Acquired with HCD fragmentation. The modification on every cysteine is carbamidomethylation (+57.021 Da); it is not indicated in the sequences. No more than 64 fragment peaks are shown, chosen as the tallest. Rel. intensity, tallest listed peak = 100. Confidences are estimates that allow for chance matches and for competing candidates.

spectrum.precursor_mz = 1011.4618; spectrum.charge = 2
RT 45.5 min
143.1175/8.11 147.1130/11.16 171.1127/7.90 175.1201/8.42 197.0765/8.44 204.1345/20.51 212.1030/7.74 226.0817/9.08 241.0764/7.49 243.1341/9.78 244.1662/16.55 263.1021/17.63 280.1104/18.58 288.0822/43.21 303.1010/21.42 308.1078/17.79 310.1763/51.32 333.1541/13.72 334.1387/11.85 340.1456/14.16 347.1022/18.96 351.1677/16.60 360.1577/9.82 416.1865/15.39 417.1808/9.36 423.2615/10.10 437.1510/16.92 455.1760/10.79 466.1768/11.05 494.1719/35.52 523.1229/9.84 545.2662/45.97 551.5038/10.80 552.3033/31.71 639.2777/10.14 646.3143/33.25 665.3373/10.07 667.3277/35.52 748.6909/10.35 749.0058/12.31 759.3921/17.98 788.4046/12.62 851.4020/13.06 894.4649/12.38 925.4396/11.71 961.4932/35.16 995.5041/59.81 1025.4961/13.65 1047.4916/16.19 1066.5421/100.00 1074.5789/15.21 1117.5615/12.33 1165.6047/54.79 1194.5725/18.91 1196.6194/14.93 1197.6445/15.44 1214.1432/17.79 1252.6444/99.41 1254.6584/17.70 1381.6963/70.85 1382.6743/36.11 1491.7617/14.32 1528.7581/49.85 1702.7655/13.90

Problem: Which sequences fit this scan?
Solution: {"FN(deam)ACFESVATNIDEIYK": "99%"}

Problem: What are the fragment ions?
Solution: 143.1175 is int VA-CO; 147.1130 is y1; 171.1127 is int VA; 243.1341 is int EI; 263.1021 is b2; 280.1104 is int CF-CO; 308.1078 is int CF; 310.1763 is y2; 334.1387 is b3; 347.1022 is int N(deam)AC; 423.2615 is y3; 437.1510 is int CFE; 466.1768 is a4; 494.1719 is b4; 552.3033 is y4; 667.3277 is y5; 894.4649 is y7; 995.5041 is y8; 1066.5421 is y9; 1165.6047 is y10; 1252.6444 is y11; 1381.6963 is y12; 1528.7581 is y13

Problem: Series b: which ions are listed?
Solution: b2, b3 and b4.

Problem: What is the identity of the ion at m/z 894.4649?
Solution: m/z: 894.4649 | Ion: y7 | Description: the last 7 residues (NIDEIYK), charge 1+

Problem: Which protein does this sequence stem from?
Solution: Structural maintenance of chromosomes protein 1A (SMC1A, Q14683), residues 1070 to 1086.

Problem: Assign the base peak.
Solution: That peak, m/z 1066.5421, is y9: the last 9 residues (ATNIDEIYK), charge 1+.